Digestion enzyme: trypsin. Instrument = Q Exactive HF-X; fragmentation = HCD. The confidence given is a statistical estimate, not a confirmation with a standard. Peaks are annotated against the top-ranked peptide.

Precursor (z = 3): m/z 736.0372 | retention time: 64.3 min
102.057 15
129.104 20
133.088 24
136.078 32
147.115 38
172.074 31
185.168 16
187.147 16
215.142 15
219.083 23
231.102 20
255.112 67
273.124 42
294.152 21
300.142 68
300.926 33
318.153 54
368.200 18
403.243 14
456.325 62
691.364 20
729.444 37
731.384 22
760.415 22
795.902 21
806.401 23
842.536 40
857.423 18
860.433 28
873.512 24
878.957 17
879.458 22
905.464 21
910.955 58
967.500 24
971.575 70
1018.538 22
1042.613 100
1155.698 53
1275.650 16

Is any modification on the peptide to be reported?
Yes, the following: oxidation on M18.

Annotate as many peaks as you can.
y1 +K 147.115
y2 +M[+15.9949] 294.152
y5 +HFI 691.364
y6 +D 806.401
y7 +V 905.464
y8 +I 1018.538
y10 +QE 1275.650
y12++ +SV 731.384
y13++ +E 795.902
y14++ +E 860.433
y15++ +T 910.955
y16++ +L 967.500
b2 +NG 172.074
b3 +T 273.124
y1-H2O 129.104
y15-CH4SO++ 878.957
b3-H2O 255.112
b4-H2O 368.200
immonium E 102.057
y15-CH4SO++ 13C 879.458

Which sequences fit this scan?
NGTLTEESVQEIVDHFIM[+15.9949]K [very high, 99%]
Probable co-eluting peptide: MSVLAELC[+57.0215]LPLVK, charge 2, m/z 736.93; its peaks: b2 219.083, b3 318.153, y4 456.325, y6 729.444, y8 971.575, y9 1042.613, y10 1155.698